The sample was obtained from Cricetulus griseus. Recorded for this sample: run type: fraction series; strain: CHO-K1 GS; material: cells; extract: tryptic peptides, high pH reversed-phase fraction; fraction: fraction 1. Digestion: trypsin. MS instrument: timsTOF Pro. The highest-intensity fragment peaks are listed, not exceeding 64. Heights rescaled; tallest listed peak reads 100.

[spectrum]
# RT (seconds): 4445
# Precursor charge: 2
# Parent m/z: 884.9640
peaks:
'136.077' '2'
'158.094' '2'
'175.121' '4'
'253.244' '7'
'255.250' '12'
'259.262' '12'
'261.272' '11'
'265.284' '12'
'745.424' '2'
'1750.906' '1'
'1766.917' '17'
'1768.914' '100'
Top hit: (tmtpro)-GYQQQDSQELLR - 60%
Fragment annotation: 1768.914 [prec] | 175.121 [y1] | 158.094 [y1-NH3] | 745.424 [y6] | 136.077 [Imm-Y]